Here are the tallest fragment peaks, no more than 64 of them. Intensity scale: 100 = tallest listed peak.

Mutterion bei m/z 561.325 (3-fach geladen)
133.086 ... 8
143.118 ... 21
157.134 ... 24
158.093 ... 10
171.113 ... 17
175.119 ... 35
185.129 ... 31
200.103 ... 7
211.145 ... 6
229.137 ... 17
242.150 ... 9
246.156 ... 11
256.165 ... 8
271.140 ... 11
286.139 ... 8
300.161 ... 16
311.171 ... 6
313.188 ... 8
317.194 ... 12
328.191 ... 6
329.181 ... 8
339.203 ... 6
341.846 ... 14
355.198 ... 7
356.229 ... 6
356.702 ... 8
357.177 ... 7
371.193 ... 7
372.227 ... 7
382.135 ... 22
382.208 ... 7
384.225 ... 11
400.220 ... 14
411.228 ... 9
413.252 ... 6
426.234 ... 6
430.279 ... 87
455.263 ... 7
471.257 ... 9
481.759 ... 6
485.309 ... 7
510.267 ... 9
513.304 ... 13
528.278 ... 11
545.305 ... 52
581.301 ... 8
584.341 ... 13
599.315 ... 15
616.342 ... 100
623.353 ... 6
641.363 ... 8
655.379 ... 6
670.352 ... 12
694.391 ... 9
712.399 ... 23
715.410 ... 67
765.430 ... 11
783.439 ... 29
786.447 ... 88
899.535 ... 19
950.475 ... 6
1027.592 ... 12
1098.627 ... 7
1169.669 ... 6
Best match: LAASGIAAGAIAVADIAAR (0.99)
Modifications: none
Monoisotopic mass: 1680.9523 Da
Intensity explained: 79%
Backbone bonds with an ion: 16 of 18
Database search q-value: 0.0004
Source protein: 5-oxoprolinase (ATP-hydrolyzing) (MSMEI_3879, I7G417)
Residues: 21-39
Neutral mass: 1680.953 Da
Residues the ladder does not order: L1-A2, S4-G5
Peaks accounted for:
- int. GI-CO, 143.118
- a2, 157.134
- y1-NH3, 158.093
- int. GI, 171.113
- y1, 175.119
- b2, 185.129
- int. AAG, 200.103
- int. GIA, 242.150
- y2, 246.156
- b3, 256.165
- int. AAGA, 271.140
- int. VAD, 286.139
- int. GIAA, 313.188
- y3, 317.194
- int. ASGI, 329.181
- int. AVAD, 357.177
- int. ADIA, 371.193
- a5, 372.227
- b5-H2O, 382.208
- b5, 400.220
- y4-NH3, 413.252
- y4, 430.279
- a6, 485.309
- b6, 513.304
- y5-NH3, 528.278
- y5, 545.305
- b7, 584.341
- y6-NH3, 599.315
- y6, 616.342
- b8, 655.379
- b9-H2O, 694.391
- b9, 712.399
- y7, 715.410
- b10-H2O, 765.430
- b10, 783.439
- y8, 786.447
- y9, 899.535
- y11, 1027.592
- y12, 1098.627
- y13, 1169.669

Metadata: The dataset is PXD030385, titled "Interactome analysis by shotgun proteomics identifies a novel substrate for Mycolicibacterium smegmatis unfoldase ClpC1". Taxonomy: Mycolicibacterium smegmatis MC2 155. Experimental condition: strain: MC2155; treatment: anti-FLAG co-immunoprecipitation. Peptides were generated by digestion with trypsin. Acquired on Q Exactive.